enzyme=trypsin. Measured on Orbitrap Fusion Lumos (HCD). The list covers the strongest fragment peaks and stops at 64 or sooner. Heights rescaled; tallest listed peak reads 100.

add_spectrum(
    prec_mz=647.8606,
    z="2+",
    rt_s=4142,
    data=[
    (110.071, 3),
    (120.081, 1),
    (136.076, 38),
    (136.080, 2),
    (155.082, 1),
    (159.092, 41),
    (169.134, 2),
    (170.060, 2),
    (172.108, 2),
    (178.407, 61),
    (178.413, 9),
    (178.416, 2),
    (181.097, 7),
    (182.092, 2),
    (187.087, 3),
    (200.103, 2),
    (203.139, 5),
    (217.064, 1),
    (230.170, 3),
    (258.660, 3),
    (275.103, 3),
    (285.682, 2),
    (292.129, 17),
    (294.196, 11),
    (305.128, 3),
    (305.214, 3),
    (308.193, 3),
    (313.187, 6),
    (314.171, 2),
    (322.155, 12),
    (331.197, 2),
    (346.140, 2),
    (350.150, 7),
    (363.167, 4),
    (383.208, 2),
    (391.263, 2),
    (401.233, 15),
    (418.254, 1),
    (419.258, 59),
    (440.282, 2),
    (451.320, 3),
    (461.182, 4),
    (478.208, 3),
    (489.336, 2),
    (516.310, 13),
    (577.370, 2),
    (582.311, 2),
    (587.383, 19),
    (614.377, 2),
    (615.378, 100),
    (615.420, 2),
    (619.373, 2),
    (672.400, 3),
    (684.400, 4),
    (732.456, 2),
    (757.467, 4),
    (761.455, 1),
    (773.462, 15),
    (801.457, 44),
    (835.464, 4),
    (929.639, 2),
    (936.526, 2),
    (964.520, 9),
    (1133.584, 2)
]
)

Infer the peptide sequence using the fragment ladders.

The neutral mass is 1293.707 Da for the 2+ precursor at m/z 647.8606.

The b series goes from the N-terminus, and its starting value is a proton (1.007):
b1 419.258: +418.251 = N with the terminal +304.21
b2 516.310: +97.052 = P
b3 615.378: +99.068 = V
b4 801.457: +186.079 = W
b5 964.520: +163.063 = Y
From the last b ion to the whole peptide (MH+, less water): 312.18 = tentatively R + R

Together the steps give [+304.2071]-NPVWY[gap 312.18], with each open stretch written as its mass.

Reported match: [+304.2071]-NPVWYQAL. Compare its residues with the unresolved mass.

- QAL: calculated 312.180, observed 312.18
Total: 1293.704 Da calculated, 1293.707 Da from the precursor.

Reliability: 99%
Marked peaks: 203.139 = y2, 331.197 = y3, 419.258 = b1, 516.310 = b2, 615.378 = b3, 801.457 = b4, 964.520 = b5, 313.187 = y3-H2O, 314.171 = y3-NH3, 391.263 = a1, 587.383 = a3, 773.462 = a4, 936.526 = a5, 172.108 = internal QA-CO, 200.103 = internal QA, 292.129 = internal YQ, 322.155 = internal WY-CO, 350.150 = internal WY, 363.167 = internal YQA, 383.208 = internal PVW, 478.208 = internal WYQ, 136.076 = imm(Y), 159.092 = imm(W), 305.214 = tag ion